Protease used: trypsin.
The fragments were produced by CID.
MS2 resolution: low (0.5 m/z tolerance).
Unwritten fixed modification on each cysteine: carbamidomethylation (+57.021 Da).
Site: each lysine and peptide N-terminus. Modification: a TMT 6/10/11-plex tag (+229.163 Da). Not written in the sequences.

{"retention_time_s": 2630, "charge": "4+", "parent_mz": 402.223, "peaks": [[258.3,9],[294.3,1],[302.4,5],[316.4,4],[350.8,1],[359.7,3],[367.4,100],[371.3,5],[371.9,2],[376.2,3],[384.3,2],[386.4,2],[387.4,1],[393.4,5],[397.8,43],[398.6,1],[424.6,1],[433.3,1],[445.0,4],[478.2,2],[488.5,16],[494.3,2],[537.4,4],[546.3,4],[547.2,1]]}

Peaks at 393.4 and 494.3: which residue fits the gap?
Gap: 100.9 | Match: threonine (T) | Residue mass: 101.0

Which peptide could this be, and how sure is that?
YTHSFPEALRR
Estimated confidence: secure, 99%

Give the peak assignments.
258.3 = y4²⁺, 371.3 = y6²⁺, 445.0 = y7²⁺, 488.5 = y8²⁺, 393.4 = b1, 494.3 = b2, 316.4 = b3²⁺, 359.7 = b4²⁺, 546.3 = b7²⁺, 397.8 = p-H2O⁴⁺

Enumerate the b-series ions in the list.
b1, b2, b3, b4 and b7.

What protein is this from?
NAD kinase 2, mitochondrial (Nadk2, Q8C5H8), residues 186 to 196.

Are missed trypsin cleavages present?
1 skipped, after R10.